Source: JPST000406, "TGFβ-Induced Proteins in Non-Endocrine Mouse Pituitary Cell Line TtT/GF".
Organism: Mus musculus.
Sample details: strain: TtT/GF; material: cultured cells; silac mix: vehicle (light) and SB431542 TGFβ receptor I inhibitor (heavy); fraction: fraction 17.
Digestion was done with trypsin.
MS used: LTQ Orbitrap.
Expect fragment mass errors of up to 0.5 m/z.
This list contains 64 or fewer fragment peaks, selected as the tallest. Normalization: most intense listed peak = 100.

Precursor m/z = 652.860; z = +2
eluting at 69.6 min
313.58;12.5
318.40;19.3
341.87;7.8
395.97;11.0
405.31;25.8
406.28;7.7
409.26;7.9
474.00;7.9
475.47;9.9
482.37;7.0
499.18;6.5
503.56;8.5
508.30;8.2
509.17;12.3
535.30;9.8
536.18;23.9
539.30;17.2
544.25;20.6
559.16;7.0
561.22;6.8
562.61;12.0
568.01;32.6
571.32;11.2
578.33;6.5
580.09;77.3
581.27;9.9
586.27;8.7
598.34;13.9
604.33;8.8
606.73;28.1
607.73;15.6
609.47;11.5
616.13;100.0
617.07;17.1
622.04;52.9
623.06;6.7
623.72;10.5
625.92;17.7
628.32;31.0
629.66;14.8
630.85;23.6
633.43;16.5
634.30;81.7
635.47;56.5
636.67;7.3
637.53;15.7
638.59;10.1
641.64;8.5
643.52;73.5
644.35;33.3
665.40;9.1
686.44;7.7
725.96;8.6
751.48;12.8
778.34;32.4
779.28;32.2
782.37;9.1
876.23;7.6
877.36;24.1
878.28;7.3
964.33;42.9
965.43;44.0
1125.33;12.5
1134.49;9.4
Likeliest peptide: GLGISVLEMSHR[Label:13C(6)]
Confidence: secure
Formula: C49[13C]6H95N17O17S | Theoretical neutral mass: 1303.7014 Da | Matched intensity: 26% | Backbone bonds with an ion: 8 of 11 | Protein's organism: Mus musculus | Observed mass: 1303.705 Da
Assigned peaks:
precursor-H2O++	643.52
y8	964.33
y10++	568.01
y6	778.34
y3	405.31
y7	877.36
y4	536.18
y9++	539.30
b8-H2O	751.48
b6-H2O	509.17
y10	1134.49
y5	665.40
y3 isotope	406.28
y7 isotope	878.28
a6	499.18